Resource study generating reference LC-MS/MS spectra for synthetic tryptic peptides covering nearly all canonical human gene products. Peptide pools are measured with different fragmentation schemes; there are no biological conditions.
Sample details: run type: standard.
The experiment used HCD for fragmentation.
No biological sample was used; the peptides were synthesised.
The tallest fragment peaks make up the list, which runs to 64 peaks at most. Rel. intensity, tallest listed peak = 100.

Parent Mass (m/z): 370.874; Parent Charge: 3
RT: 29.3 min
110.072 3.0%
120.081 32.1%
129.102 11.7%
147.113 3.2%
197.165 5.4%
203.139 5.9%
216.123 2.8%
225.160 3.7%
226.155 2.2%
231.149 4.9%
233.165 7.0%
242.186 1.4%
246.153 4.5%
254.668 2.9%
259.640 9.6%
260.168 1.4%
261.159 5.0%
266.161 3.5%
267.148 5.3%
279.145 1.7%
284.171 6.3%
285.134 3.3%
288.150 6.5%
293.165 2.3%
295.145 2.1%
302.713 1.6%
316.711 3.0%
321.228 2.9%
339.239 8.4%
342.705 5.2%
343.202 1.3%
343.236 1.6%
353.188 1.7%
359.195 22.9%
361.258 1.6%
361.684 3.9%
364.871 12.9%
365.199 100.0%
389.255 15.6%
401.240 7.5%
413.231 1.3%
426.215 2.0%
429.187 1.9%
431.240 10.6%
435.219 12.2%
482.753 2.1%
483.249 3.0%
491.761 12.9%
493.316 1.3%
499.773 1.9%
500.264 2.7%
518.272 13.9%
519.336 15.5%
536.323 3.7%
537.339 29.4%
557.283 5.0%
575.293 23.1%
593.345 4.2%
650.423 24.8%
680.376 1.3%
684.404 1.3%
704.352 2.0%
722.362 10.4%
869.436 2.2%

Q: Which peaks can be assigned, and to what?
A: y1 +K 147.11 | y2 +H 284.17 | y3 +F 431.24 | y3^2 216.12 | y4 +S 518.27 | y4^2 259.64 | y5 +G 575.29 | y5^2 288.15 | y6 +F 722.36 | y6^2 361.68 | y7 +F 869.44 | y7^2 435.22 | y8^2 +I 491.76 | b2 +KI 242.19 | b3 +F 389.26 | b4 +F 536.32 | b5 +G 593.35 | b6 +S 680.38 | b8^2 +FH 482.75 | y1-18 129.10 | y2-18 266.16 | y2-17 267.15 | y3-18 413.23 | y4-18 500.26 | y5-18 557.28 | y5-18^2 279.15 | y6-18 704.35 | y7-18^2 426.22 | y8-17^2 483.25 | b2-17 225.16 | a3 361.26 | precursor-18^3 364.87 | precursor-17^3 365.20 | internal IF-28 233.17 | internal IF 261.16 | internal FH 285.13 | internal FF 295.15 | internal GSFH 429.19 | immonium H 110.07 | immonium F 120.08

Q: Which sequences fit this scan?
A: KIFFGSFHK (near certain, 99%)

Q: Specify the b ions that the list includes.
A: b2, b3, b4, b5, b6 and b8.